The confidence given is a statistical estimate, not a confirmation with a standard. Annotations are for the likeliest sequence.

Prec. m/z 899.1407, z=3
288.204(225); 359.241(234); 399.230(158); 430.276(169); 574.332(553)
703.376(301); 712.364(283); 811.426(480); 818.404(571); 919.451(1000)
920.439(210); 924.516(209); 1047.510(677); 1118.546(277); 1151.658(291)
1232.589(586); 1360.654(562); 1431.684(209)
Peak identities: 919.451 = y9; 1047.510 = y10; 1232.589 = y12; 818.404 = y8; 1360.654 = y13; 574.332 = y6; 811.426 = b9; 703.376 = y7; 1151.658 = b13; 712.364 = b8; 1118.546 = y11; 359.241 = y3; 288.204 = y2; 1431.684 = y14; 924.516 = b10; 430.276 = y4; 399.230 = b4
Best candidate: VAVEQGGAVLLGGLAQNAQTDEGSAAIR
Confidence: 99%
PTMs: none | Molecular formula: C113H191N35O41 | Calculated monoisotopic mass: 2694.3937 Da | Precursor error: +2.4 ppm | Backbone bonds with an ion: 17 of 27 | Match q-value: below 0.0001 | Stretches of unproven order: V1-E4, Q5-A8, L11-G13, G23-S24, I27-R28

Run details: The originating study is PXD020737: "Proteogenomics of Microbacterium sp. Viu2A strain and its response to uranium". Organism: Microbacterium sp. Experimental condition: strain: Viu2A. Proteins were proteolysed with trypsin. Recorded on Q Exactive HF.